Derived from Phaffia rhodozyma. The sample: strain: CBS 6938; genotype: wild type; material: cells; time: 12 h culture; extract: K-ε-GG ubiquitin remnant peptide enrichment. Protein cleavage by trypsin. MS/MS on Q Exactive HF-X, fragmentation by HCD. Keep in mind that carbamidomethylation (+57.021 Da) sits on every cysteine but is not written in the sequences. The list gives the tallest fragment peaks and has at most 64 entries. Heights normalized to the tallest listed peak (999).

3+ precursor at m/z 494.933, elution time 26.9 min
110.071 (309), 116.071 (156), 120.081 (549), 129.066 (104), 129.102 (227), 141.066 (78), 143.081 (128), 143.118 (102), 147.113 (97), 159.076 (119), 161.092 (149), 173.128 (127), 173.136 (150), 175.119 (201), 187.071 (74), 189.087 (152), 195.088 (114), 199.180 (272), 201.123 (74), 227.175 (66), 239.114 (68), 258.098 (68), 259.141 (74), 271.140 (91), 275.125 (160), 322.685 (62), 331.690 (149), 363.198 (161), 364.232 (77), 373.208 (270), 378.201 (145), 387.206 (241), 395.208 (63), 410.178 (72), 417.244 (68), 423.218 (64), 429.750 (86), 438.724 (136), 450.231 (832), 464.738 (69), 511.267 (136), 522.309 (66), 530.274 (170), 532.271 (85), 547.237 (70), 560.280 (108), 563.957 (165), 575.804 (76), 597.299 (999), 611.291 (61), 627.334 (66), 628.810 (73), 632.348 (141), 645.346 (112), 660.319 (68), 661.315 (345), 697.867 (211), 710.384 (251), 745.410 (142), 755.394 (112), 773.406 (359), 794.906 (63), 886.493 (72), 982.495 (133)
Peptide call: IIHHGSQIFSSTR 99%
Modifications: none
Chemical formula: C65H103N21O19
Share of listed intensity explained: 58%
Backbone bonds with an ion: 9 of 12
Source protein: Phosphoribosylformylglycinamidine synthase (A0A0F7SFA4)
Position in protein: 1096-1108
Species: Phaffia rhodozyma
Neutral mass: 1481.777 Da
Stretches of unproven order: G5-S6, S11-T12
Peak annotations:
110.07,immonium H
120.08,immonium F
161.09,internal ST-CO
175.12,y1
189.09,internal ST
195.09,internal HG
199.18,a2
227.18,b2
259.14,y2-NH3
275.13,internal HH
363.20,y3
364.23,b3
378.20,b7-H2O++
387.21,b7++
410.18,internal HGSQ
450.23,y4
560.28,y10++
597.30,y5
627.33,b6-H2O
628.81,y11++
645.35,b6
710.38,y6
745.41,a7
755.39,b7-H2O
773.41,b7
886.49,b8
982.50,y9